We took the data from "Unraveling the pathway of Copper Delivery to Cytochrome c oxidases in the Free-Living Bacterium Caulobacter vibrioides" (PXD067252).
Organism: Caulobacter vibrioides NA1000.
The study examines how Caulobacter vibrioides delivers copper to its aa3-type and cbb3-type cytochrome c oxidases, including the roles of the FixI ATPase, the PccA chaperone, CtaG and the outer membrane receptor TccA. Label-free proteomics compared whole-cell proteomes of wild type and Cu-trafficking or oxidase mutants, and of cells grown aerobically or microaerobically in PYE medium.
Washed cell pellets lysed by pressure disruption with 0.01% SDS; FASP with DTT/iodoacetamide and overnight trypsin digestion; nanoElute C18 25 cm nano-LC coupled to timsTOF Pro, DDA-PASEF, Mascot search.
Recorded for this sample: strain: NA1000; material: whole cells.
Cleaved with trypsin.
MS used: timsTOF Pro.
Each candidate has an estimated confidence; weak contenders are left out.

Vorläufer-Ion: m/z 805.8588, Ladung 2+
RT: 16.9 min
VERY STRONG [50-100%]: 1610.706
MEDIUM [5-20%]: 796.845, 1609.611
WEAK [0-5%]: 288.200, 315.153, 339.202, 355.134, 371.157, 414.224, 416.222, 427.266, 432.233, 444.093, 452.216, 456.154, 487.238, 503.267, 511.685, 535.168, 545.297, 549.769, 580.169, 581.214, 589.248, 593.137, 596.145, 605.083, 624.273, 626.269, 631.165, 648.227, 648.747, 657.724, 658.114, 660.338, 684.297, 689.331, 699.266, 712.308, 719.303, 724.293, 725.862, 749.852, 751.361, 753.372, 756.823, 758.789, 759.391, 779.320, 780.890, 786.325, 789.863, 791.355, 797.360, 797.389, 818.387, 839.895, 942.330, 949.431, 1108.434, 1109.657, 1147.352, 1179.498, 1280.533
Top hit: KMATAC[Carbamidomethyl]QC[Carbamidomethyl]DQELR
Confidence in the match: confident
Modified residues: carbamidomethylation on C6 and carbamidomethylation on C8; Chemical formula: C62H107N21O23S3; Calculated monoisotopic mass: 1609.7011 Da; Mass error: +1.2 ppm; Intensity explained: 61%; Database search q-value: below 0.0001
Interpreted peaks: 288.20 = y2, 414.22 = b4-H2O, 432.23 = b4, 503.27 = b5, 545.30 = y4, 660.34 = y5, 791.36 = b7, 796.85 = precursor-H2O++, 797.36 = precursor-NH3++, 1108.43 = y8, 1179.50 = y9, 1280.53 = y10, 1610.71 = precursor